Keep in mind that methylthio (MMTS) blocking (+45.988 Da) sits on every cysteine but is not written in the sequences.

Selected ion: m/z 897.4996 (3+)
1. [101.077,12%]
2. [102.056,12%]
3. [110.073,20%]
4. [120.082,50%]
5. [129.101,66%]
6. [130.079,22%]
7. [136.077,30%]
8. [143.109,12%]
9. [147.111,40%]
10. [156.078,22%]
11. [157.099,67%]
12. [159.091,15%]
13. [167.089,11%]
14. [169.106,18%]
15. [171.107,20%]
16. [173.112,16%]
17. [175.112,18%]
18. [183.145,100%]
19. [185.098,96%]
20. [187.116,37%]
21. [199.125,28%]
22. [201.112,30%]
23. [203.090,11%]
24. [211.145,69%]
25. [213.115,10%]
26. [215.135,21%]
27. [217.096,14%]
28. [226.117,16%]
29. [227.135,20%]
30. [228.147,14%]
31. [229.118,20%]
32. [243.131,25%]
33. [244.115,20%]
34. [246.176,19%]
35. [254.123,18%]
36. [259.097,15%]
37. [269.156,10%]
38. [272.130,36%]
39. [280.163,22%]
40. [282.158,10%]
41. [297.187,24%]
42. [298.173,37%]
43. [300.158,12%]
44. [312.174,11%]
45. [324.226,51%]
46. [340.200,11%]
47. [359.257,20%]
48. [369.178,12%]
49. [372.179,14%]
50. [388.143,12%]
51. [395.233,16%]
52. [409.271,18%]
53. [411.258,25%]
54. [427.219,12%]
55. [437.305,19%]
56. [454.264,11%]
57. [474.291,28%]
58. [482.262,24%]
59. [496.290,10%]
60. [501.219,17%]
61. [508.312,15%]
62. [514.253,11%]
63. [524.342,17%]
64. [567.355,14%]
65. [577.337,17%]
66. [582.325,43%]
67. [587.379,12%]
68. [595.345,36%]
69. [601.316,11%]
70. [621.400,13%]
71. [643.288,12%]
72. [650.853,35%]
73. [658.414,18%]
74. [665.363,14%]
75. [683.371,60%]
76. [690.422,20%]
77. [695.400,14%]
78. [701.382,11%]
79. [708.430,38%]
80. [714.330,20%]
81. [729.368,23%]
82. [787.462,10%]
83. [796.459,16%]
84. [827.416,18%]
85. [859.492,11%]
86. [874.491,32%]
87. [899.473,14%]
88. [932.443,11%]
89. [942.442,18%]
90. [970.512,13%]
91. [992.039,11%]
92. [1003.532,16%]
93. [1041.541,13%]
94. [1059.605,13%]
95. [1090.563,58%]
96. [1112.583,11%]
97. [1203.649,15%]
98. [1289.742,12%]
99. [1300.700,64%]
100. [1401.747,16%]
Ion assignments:
- 147.111: y(1) +K
- 474.291: y(4) +DLV
- 587.379: y(5) +I
- 658.414: y(6) +A
- 787.462: y(7) +E
- 874.491: y(8) +S
- 1003.532: y(9) +E
- 1090.563: y(10) +S
- 1203.649: y(11) +L
- 1300.700: y(12) +P
- 650.853: y(12)++
- 1401.747: y(13) +T
- 701.382: y(13)++
- 992.039: y(19)++
- 369.178: b(4)
- 482.262: b(5) +L
- 595.345: b(6) +L
- 708.430: b(7) +L
- 1289.742: b(13)
- 129.101: y(1)-H2O
- 899.473: y(17)-NH3++
- 577.337: b(6)-H2O
- 690.422: b(7)-H2O
- 157.099: a(2)
- 454.264: a(5)
- 567.355: a(6)
- 300.158: internal AID
- 324.226: internal PLL
- 395.233: internal PSPL
- 411.258: internal SPLL
- 427.219: internal PLSE
- 508.312: internal PSPLL
- 514.253: internal PLSES
- 582.325: internal PAKDAV
- 621.400: internal PSPLLL
- 102.056: Imm-E
Proposed peptide: SPSPLLLPAKDAVTPLSESEAIDLVK
Conf.: secure
Other candidates: none close
Molecular formula: C121H204N28O40
Monoisotopic mass: 2689.4790 Da
Precursor error: -0.7 ppm
Share of listed intensity explained: 39%
Bonds covered: 15 of 25
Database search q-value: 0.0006
Observed mass: 2689.477 Da

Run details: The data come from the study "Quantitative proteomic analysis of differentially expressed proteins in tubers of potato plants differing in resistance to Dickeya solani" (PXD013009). Organism(s): Solanum tuberosum. The sample: material: tuber tissue. Digest: trypsin. Measured on Q Exactive.